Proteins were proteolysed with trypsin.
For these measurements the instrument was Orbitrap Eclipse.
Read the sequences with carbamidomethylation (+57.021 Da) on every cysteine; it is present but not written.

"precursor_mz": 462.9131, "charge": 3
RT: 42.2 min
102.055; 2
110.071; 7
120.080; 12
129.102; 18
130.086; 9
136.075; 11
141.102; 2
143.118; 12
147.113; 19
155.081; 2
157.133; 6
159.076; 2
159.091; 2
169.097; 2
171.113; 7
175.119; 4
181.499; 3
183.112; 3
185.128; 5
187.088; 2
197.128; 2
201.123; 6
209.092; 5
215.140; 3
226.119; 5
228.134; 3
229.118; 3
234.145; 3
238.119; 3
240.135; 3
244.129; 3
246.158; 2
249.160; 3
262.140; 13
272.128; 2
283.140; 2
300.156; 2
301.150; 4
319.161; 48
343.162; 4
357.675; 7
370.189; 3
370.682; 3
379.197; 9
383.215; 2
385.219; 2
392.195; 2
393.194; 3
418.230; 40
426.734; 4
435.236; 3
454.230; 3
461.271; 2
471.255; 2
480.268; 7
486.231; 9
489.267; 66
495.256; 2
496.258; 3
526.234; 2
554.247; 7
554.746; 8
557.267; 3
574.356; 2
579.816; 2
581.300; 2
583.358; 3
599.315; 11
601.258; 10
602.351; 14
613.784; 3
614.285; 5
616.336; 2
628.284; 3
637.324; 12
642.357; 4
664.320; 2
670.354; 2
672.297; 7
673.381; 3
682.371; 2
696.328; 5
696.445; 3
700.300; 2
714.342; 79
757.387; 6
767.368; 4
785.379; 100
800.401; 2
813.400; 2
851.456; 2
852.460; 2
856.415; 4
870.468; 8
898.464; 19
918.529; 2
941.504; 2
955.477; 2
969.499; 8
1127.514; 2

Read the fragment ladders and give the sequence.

With a charge of 3+, the precursor at m/z 462.9131 amounts to 1385.717 Da as a neutral molecule.

y ions: C-terminus first, starting mass water plus a proton (19.018):
y1 147.113: +128.095 = K
y2 262.140: +115.027 = D
y3 319.161: +57.021 = G
y4 418.230: +99.069 = V
y5 489.267: +71.037 = A
y6 602.351: +113.084 = L/I
Going from the last y ion to the whole peptide (MH+): 784.37 = a stretch that the mass alone does not identify

Series: b; read from: N-terminus; start: a proton (1.007):
b2 229.118: +228.111 = a gap that may be D + L/I, or E + V, or M + P (this step gives no order)
b3 385.219: +156.101 = R
b5 599.315: +214.096 = a gap that may be D + V (this step gives no order)
b6 714.342: +115.027 = D
b7 785.379: +71.037 = A
b8 898.464: +113.085 = L/I
b9 969.499: +71.035 = A

These singly charged ions give only part of the sequence: [228.111]R[214.096]DALAVGDK. L stands for leucine or isoleucine, which have the same mass.

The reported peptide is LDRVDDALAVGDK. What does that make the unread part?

The gap of 228.111 is LD, calculated 228.111.
The gap of 214.096 is VD, calculated 214.095.
The peptide's calculated mass is 1385.715 Da.

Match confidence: 99%
Peak labels:
y1-H2O: 129.102
y1-NH3: 130.086
int(AV-CO): 143.118
y1: 147.113
int(AL-CO): 157.133
int(AV): 171.113
int(AL): 185.128
a2: 201.123
int(AVG): 228.134
b2: 229.118
y2-H2O: 244.129
y2: 262.140
int(DAL): 300.156
y3-H2O: 301.150
y3: 319.161
int(AVGD): 343.162
b6²⁺: 357.675
b3: 385.219
b7²⁺: 393.194
y4: 418.230
y5-H2O: 471.255
int(DRVD): 486.231
y5: 489.267
y11²⁺: 579.816
b5-H2O: 581.300
b5: 599.315
y6: 602.351
y12²⁺: 637.324
b6-H2O: 696.328
b6: 714.342
a7: 757.387
b7-H2O: 767.368
b7: 785.379
a8: 870.468
b8: 898.464
a9: 941.504
b9: 969.499